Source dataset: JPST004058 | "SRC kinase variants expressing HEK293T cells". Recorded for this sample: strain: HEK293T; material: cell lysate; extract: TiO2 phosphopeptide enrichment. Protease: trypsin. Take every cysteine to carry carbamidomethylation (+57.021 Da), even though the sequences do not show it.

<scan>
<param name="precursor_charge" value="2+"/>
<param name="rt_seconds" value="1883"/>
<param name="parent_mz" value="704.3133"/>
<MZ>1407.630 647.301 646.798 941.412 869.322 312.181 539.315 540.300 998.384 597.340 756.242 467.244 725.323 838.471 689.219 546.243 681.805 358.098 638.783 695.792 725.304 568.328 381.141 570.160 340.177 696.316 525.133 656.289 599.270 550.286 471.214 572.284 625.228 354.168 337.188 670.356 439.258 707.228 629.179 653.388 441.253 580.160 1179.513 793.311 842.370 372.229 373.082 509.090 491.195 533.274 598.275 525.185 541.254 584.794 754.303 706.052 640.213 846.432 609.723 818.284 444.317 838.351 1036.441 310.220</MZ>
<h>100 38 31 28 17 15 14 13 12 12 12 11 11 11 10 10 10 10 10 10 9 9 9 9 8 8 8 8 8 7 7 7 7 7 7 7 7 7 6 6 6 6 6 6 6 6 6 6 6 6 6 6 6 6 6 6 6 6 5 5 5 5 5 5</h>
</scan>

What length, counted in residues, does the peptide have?
Number of residues: 10.

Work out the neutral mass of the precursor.
1406.612 Da, calculated as (m/z − 1.00728) × 2.

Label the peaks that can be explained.
312.181 -> y2 +HR, 838.471 -> y6, 541.254 -> y7^2 +Y[Phospho], 598.275 -> y8^2 +N, 646.798 -> y9^2 +P, 570.160 -> b4, 756.242 -> b5 +W, 869.322 -> b6 +I, 695.792 -> precursor-NH3^2, 1407.630 -> precursor, 647.301 -> y9^2 M+1

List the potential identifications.
1) DPNY[Phospho]WIQVHR: 99%

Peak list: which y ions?
y2, y6, y7, y8 and y9.

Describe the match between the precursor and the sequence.
m/z (calc) = 704.3139; error = -0.9 ppm.

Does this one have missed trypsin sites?
None present.

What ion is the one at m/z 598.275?
The peak at m/z 598.275 is y8^2: the last 8 residues (NYWIQVHR), charge 2+.